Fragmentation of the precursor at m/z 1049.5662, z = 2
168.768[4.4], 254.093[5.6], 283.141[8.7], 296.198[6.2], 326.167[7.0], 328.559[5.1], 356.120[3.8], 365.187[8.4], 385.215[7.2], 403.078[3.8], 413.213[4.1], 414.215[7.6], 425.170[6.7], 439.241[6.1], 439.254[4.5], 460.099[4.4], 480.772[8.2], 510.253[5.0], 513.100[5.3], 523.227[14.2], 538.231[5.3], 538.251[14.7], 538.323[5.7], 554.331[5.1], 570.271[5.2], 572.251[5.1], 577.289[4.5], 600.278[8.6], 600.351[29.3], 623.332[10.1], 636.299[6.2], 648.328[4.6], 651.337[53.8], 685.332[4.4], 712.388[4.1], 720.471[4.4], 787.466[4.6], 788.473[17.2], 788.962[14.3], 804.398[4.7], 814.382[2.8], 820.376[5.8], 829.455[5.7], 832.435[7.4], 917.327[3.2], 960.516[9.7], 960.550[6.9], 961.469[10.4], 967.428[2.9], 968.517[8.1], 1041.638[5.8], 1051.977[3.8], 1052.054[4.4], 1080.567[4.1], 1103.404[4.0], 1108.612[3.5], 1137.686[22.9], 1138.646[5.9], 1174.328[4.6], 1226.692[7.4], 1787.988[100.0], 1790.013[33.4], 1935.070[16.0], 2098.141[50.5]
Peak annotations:
1787.988 → y16
651.337 → int. PDPDLL
2098.141 → precursor
600.351 → y5
1137.686 → y10
788.473 → y14^2
1935.070 → y17
538.251 → int. PDPDL
523.227 → b4
961.469 → b8
283.141 → a2
425.170 → int. PDPD
538.323 → int. PLVLD
439.254 → int. PDLL
Possible peptides:
  YFPDPDLLPLVLDPAWVK (probable)
Modifications: none
Error: -0.4 ppm
Cleavages seen: 5 of 17
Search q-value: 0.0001
Protein's organism: Caulobacter vibrioides

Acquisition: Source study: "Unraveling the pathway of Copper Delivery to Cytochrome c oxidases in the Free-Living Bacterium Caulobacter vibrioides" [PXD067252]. The sample derives from Caulobacter vibrioides NA1000. Experimental condition: strain: NA1000; material: whole cells. Digestion: trypsin. Acquisition instrument: timsTOF Pro.